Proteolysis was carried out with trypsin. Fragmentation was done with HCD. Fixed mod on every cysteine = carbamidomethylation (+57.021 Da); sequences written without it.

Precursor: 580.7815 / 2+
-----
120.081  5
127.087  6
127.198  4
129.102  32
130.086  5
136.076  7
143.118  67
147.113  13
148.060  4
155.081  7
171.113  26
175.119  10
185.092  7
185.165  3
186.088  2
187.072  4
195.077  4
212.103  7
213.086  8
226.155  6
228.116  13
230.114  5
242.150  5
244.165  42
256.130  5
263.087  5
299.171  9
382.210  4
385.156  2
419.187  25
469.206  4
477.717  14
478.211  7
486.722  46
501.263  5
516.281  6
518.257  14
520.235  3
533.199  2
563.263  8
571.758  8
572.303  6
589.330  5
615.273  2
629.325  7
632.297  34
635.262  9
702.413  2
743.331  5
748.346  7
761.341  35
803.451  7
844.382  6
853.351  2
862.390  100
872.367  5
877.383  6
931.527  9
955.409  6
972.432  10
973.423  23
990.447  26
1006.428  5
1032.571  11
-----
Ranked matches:
- GLQTENVRDE [99%]
Elemental formula: C46H77N15O20; Error: +1.3 ppm; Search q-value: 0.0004; Measured neutral mass: 1159.548 Da
Fragment assignments: 143.12 = a2, 148.06 = y1, 171.11 = b2, 212.10 = QT-H2O internal, 230.11 = QT internal, 242.15 = LQ internal, 263.09 = y2, 299.17 = b3, 382.21 = b4-H2O, 419.19 = y3, 486.72 = y8-H2O 2+, 518.26 = y4, 615.27 = y5-NH3, 632.30 = y5, 743.33 = y6-H2O, 761.34 = y6, 844.38 = y7-H2O, 862.39 = y7, 972.43 = y8-H2O, 973.42 = y8-NH3, 990.45 = y8